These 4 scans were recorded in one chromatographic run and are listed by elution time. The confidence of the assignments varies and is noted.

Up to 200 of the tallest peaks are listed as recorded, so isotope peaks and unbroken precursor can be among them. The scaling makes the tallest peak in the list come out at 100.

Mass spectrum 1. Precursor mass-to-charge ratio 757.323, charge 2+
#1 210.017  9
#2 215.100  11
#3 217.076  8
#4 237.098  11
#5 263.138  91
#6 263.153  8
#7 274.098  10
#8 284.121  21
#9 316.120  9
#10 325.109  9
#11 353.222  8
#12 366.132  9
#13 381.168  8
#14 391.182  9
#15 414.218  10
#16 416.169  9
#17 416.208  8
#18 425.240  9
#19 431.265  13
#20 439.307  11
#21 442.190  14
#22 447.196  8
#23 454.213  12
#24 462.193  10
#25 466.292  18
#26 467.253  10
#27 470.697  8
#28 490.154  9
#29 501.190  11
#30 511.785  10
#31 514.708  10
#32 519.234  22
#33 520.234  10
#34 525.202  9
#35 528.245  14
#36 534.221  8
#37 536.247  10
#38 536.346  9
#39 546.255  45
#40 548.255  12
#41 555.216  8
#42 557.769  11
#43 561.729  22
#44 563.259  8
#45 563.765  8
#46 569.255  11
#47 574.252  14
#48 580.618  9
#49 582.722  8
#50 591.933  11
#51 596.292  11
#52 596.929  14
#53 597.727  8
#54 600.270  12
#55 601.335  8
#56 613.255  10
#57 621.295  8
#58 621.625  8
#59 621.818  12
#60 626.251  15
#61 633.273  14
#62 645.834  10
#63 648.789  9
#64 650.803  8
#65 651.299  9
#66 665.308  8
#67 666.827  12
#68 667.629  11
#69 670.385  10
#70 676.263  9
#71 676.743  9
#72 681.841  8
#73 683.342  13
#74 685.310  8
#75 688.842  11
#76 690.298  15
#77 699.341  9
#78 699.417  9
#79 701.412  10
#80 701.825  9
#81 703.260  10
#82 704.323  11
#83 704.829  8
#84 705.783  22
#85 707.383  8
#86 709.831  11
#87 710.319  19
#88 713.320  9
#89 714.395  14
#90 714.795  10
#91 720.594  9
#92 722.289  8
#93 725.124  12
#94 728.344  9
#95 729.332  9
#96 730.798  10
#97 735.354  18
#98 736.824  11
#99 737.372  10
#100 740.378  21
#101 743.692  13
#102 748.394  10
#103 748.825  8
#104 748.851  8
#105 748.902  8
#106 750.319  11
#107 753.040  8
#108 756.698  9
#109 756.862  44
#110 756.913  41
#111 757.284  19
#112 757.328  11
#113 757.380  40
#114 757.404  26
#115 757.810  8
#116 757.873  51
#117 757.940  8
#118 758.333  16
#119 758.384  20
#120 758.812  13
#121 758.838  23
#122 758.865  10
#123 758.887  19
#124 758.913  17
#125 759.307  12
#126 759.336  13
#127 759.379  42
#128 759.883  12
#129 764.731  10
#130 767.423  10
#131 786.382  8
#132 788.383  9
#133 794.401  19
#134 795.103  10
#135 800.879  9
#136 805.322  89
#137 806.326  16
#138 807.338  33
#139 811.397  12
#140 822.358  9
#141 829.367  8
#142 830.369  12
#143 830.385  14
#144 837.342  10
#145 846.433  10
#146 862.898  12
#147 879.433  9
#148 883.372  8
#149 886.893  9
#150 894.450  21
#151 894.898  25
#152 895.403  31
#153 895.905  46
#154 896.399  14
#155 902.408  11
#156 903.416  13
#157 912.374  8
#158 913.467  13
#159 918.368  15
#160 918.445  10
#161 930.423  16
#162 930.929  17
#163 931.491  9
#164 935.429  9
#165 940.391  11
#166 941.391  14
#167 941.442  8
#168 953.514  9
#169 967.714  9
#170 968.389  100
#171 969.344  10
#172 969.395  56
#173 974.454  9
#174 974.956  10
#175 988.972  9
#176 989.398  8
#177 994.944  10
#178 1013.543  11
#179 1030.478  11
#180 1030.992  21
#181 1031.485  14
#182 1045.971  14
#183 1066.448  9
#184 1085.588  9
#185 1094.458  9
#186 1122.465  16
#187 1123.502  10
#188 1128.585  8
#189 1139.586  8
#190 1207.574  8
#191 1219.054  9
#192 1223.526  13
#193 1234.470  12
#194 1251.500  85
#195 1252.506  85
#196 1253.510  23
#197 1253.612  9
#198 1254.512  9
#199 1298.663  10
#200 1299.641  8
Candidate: AYFHNGDYPGEPF (99%)
Bond coverage: 7 of 12; Protein match: Receptor-type tyrosine-protein phosphatase C (PTPRC, P08575); Location: 554-566; Taxon: Homo sapiens; Peptide ends: one end was not made by the enzyme
Fragment ions: [(263.14, "y_2"), (546.26, "y_5"), (519.23, "b_4"), (633.27, "b_5"), (690.30, "b_6"), (805.32, "b_7"), (968.39, "b_8"), (1122.47, "b_10"), (561.73, "b_10++"), (1251.50, "b_11"), (626.25, "b_11++"), (528.25, "y_5-H2O"), (1234.47, "b_11-NH3"), (940.39, "a_8"), (1094.46, "a_10"), (284.12, "PGE internal"), (520.23, "b_4 iso1"), (806.33, "b_7 iso1"), (969.40, "b_8 iso1"), (1252.51, "b_11 iso1"), (1253.51, "b_11 iso2"), (1254.51, "b_11 iso3")]

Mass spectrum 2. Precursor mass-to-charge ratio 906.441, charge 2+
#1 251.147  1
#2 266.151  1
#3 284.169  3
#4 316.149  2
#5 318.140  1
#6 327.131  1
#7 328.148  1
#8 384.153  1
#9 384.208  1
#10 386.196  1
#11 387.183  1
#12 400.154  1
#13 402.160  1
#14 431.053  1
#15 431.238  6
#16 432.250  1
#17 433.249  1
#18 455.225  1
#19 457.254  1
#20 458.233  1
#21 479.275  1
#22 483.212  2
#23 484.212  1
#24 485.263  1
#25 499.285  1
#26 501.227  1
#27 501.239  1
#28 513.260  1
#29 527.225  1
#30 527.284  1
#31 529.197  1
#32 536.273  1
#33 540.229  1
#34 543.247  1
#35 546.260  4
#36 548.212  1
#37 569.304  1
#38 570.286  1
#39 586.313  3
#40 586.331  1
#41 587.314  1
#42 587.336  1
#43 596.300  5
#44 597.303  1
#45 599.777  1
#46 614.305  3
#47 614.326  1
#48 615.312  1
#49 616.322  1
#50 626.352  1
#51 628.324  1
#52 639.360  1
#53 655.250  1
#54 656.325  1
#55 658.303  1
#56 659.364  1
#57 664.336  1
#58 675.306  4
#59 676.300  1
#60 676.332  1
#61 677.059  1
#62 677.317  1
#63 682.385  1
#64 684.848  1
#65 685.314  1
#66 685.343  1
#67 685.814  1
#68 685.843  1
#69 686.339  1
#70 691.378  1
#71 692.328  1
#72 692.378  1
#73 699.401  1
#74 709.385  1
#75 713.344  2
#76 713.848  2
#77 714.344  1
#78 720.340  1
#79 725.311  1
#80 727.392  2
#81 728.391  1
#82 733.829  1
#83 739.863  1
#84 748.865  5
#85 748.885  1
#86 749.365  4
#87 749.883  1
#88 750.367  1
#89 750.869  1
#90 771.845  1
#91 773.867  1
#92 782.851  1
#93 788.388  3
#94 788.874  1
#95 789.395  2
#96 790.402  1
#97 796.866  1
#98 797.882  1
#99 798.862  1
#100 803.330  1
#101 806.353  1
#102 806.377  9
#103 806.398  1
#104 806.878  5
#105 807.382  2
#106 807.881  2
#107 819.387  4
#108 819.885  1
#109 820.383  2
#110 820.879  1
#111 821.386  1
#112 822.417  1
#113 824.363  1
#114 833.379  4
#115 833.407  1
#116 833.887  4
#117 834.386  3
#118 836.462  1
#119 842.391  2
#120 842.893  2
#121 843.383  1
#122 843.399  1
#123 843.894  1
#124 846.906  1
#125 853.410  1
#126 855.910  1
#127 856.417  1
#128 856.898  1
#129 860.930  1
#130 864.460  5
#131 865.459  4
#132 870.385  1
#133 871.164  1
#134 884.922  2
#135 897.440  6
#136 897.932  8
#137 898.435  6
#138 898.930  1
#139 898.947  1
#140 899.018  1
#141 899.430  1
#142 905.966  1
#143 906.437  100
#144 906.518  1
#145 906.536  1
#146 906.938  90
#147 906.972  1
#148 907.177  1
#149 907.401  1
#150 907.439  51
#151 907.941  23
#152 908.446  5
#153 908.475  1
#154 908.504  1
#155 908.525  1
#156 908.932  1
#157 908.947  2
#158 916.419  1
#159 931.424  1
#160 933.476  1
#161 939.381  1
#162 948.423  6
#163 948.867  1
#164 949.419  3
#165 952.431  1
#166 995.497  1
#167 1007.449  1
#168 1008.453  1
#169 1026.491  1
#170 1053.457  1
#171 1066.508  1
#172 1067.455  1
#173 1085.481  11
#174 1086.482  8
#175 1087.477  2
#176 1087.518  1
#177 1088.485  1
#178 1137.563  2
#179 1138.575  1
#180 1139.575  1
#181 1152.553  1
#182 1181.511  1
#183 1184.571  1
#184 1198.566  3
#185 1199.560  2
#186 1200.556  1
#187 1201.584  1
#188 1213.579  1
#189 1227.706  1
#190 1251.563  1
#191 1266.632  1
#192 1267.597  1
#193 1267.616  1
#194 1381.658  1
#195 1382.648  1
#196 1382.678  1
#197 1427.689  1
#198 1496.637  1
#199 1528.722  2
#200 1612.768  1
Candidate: TVDAGGLIHC(+57.02)IEDFHK (99%)
Bond coverage: 15 of 15; Protein match: Lipoma-preferred partner (LPP, Q93052); Location: 515-530; Taxon: Homo sapiens; Peptide ends: one end was not made by the enzyme
Fragment ions: [(284.17, "y_2"), (431.24, "y_3"), (546.26, "y_4"), (675.31, "y_5"), (788.39, "y_6"), (948.42, "y_7"), (1085.48, "y_8"), (543.25, "y_8++"), (1198.57, "y_9"), (599.78, "y_9++"), (656.33, "y_10++"), (684.85, "y_11++"), (713.34, "y_12++"), (748.87, "y_13++"), (806.38, "y_14++"), (855.91, "y_15++"), (316.15, "b_3"), (387.18, "b_4"), (501.23, "b_6"), (614.31, "b_7"), (727.39, "b_8"), (864.46, "b_9"), (1137.56, "b_11"), (1266.63, "b_12"), (1381.66, "b_13"), (1528.72, "b_14"), (833.38, "b_15++"), (1067.46, "y_8-H2O"), (1181.51, "y_9-NH3"), (676.33, "y_11-NH3++"), (739.86, "y_13-H2O++"), (797.88, "y_14-NH3++"), (846.91, "y_15-H2O++"), (483.21, "b_6-H2O"), (596.30, "b_7-H2O"), (709.39, "b_8-H2O"), (824.36, "b_15-H2O++"), (586.31, "a_7"), (699.40, "a_8"), (836.46, "a_9"), (897.44, "parent-H2O++"), (897.93, "parent-NH3++"), (906.44, "parent++"), (251.15, "IH internal"), (529.20, "EDFH internal"), (484.21, "b_6-H2O iso1"), (587.31, "a_7 iso1"), (597.30, "b_7-H2O iso1"), (615.31, "b_7 iso1"), (685.34, "y_11++ iso1"), (685.84, "y_11++ iso2"), (686.34, "y_11++ iso3"), (713.85, "y_12++ iso1"), (714.34, "y_12++ iso2"), (728.39, "b_8 iso1"), (749.37, "y_13++ iso1"), (789.40, "y_6 iso1"), (790.40, "y_6 iso2"), (806.88, "y_14++ iso1"), (807.38, "y_14++ iso2"), (807.88, "y_14++ iso3"), (833.89, "b_15++ iso1"), (834.39, "b_15++ iso2"), (856.42, "y_15++ iso1"), (865.46, "b_9 iso1"), (898.44, "parent-NH3++ iso1"), (898.93, "parent-NH3++ iso2"), (899.43, "parent-NH3++ iso3"), (906.94, "parent++ iso1"), (949.42, "y_7 iso1"), (1086.48, "y_8 iso1"), (1087.48, "y_8 iso2"), (1088.49, "y_8 iso3"), (1138.58, "b_11 iso1"), (1139.58, "b_11 iso2"), (1199.56, "y_9 iso1"), (1200.56, "y_9 iso2")]

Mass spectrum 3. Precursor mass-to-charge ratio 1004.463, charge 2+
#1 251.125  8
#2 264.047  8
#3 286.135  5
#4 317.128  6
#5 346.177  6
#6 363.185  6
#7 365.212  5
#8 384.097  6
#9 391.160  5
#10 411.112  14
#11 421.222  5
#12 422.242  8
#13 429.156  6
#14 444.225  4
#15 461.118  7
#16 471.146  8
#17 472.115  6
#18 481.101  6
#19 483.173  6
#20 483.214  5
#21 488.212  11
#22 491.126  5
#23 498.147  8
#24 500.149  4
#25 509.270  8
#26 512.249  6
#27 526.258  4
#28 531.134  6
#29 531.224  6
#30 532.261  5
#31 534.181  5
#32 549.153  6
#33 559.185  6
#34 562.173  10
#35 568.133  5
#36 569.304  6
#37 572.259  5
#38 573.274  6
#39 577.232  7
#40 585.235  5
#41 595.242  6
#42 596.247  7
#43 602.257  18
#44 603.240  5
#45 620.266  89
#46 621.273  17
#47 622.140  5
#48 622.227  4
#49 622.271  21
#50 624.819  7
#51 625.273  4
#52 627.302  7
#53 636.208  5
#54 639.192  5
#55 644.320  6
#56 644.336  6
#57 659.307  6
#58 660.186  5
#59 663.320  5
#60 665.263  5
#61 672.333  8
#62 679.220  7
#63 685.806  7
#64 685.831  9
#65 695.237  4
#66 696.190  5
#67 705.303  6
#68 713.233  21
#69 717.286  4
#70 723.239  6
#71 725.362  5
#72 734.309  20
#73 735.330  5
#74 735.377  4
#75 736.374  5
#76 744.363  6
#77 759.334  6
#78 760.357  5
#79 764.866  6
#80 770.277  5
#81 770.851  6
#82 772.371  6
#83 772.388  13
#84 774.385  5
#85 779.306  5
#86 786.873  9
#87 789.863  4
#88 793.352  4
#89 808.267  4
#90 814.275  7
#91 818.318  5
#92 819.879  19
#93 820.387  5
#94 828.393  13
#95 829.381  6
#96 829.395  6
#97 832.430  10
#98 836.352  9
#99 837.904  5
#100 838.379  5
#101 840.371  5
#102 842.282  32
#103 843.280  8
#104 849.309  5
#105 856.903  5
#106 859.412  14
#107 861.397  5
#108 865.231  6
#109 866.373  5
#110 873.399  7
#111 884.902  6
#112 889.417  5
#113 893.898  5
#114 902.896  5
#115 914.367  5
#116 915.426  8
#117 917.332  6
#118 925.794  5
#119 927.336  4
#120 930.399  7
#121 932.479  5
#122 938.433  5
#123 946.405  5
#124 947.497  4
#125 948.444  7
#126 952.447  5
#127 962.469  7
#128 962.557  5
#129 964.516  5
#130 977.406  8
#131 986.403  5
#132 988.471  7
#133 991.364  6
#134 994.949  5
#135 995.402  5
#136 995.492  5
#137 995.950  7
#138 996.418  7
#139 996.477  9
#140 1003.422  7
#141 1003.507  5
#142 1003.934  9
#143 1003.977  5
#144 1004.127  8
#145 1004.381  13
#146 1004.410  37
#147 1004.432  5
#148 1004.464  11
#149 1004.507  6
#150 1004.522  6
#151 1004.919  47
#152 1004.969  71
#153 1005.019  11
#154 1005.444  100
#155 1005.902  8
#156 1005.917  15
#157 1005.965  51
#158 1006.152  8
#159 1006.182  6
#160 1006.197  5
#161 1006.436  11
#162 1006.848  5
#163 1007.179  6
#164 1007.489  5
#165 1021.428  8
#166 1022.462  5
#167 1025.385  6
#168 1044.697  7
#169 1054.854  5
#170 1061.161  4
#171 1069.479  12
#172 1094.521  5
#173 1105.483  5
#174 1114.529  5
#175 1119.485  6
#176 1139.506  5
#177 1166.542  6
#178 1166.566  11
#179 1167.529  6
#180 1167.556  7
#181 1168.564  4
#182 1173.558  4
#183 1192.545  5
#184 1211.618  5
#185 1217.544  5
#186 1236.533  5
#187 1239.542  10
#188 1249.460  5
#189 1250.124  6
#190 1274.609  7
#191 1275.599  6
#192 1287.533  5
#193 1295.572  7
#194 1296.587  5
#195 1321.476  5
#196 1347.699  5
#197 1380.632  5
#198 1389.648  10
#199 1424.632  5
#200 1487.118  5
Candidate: QLNSESLSQWTNPSTMAN (30%); anything else (70%)
Fragment ions: [(620.27, "y_6"), (734.31, "y_7"), (1021.43, "y_9"), (1236.53, "y_11"), (572.26, "b_5"), (659.31, "b_6"), (772.39, "b_7"), (859.41, "b_8"), (1173.56, "b_10"), (1274.61, "b_11"), (317.13, "y_3-H2O"), (602.26, "y_6-H2O"), (603.24, "y_6-NH3"), (717.29, "y_7-NH3"), (818.32, "y_8-NH3"), (995.95, "parent-NH3++"), (621.27, "y_6 iso1")]

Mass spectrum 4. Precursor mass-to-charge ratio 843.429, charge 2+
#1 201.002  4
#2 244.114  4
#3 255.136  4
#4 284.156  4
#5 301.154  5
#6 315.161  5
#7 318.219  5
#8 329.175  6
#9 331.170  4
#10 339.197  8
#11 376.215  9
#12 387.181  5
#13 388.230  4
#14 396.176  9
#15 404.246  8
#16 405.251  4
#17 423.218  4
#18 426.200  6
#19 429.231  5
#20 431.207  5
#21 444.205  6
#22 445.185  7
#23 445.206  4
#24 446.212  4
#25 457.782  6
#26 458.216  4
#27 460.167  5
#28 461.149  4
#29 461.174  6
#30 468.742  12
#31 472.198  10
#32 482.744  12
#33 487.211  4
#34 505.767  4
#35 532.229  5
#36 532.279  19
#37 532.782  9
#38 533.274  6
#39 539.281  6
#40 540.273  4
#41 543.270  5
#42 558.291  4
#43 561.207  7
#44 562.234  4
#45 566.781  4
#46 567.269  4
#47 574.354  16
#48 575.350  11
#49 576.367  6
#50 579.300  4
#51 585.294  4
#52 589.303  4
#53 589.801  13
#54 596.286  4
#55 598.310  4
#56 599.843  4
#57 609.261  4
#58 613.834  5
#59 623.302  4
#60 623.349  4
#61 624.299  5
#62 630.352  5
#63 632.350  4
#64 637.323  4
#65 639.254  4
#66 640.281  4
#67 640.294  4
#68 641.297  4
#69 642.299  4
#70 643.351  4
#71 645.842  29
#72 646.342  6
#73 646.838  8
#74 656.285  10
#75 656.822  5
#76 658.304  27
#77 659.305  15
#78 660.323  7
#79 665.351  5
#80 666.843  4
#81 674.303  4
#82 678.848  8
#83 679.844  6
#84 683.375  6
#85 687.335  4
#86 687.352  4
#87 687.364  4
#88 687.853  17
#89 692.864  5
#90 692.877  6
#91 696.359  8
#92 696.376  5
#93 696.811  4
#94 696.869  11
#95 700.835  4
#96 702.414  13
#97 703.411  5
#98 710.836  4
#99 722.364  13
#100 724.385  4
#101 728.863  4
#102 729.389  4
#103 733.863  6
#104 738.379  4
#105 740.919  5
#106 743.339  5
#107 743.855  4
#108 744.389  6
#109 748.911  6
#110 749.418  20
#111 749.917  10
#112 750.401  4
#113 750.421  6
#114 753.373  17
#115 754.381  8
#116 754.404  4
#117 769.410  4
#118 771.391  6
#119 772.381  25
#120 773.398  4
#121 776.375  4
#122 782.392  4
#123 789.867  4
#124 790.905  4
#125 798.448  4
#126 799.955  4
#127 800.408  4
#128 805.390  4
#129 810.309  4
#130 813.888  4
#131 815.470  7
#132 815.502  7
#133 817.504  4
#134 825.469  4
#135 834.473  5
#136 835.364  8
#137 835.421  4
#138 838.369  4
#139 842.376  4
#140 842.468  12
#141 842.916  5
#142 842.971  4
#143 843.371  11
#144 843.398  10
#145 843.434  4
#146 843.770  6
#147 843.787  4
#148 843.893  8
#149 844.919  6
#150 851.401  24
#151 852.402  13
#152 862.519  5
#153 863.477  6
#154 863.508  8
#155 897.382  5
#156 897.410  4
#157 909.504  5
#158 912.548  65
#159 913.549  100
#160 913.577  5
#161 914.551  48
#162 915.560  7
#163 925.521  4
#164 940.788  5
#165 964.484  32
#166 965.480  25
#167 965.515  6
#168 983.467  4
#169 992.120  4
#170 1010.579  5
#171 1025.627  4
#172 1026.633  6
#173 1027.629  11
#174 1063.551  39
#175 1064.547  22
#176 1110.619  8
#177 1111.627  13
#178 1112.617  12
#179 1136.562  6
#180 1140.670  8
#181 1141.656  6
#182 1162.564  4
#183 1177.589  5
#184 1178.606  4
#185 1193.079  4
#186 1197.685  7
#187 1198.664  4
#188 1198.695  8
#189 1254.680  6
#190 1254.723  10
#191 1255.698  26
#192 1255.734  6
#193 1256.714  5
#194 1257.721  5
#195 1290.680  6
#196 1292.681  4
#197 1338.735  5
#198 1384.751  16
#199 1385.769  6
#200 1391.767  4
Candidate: HGITQANELVNLTEF (98%)
Bond coverage: 7 of 14; Protein match: Exportin-2 (CSE1L, P55060); Location: 446-460; Taxon: Homo sapiens; Peptide ends: one end was not made by the enzyme
Fragment ions: [(396.18, "y_3"), (623.30, "y_5"), (722.36, "b_7"), (851.40, "b_8"), (426.20, "b_8++"), (964.48, "b_9"), (482.74, "b_9++"), (1063.55, "b_10"), (532.28, "b_10++"), (1177.59, "b_11"), (589.30, "b_11++"), (1290.68, "b_12"), (645.84, "b_12++"), (696.36, "b_13++"), (637.32, "b_12-NH3++"), (687.36, "b_13-H2O++"), (687.85, "b_13-NH3++"), (532.78, "b_10++ iso1"), (646.34, "b_12++ iso1"), (852.40, "b_8 iso1"), (965.48, "b_9 iso1"), (1064.55, "b_10 iso1")]

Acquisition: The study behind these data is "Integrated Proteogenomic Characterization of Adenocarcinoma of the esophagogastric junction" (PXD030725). Sample origin: Homo sapiens. The sample: material: esophagogastric junction tissue. The protein sample was treated with trypsin for digestion. Analysis was carried out on autoflex.